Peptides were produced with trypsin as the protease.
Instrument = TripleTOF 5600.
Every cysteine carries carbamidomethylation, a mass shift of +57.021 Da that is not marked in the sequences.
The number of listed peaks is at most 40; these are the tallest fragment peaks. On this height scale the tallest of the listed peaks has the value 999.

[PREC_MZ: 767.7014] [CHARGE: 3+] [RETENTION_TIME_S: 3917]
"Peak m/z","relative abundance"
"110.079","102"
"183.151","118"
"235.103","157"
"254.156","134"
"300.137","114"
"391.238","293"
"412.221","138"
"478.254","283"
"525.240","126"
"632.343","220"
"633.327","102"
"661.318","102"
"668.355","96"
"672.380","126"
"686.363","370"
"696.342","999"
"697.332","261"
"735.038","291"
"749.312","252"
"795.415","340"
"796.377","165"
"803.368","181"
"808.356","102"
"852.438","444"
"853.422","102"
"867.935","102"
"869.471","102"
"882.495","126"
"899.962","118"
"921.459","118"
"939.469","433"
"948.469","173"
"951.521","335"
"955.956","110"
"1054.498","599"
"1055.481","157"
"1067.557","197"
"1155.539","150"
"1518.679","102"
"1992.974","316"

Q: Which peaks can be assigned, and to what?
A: 183.151 -> a2, 391.238 -> y3, 632.343 -> y6-CH4SO, 661.318 -> y13-H3PO4²⁺, 696.342 -> y6, 735.038 -> p-H3PO4³⁺, 795.415 -> y7, 808.356 -> y15²⁺, 852.438 -> y8, 899.962 -> y18-H3PO4²⁺, 921.459 -> y9-H2O, 939.469 -> y9, 948.469 -> y19-H3PO4²⁺, 951.521 -> b10-H3PO4, 1054.498 -> y10, 1155.539 -> y11, 1518.679 -> y14, 1992.974 -> y20-H3PO4

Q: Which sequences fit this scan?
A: LPPPPPSPVS(ph)PTDSGVAM(ox)SPFK
Probability: 0.98

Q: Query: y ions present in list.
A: y3, y6, y7, y8, y9, y10, y11, y14 and y15.

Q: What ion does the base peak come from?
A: Identity of m/z 696.342: y6 - the last 6 residues (AMSPFK), charge 1+.

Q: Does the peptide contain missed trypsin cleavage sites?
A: No site was missed.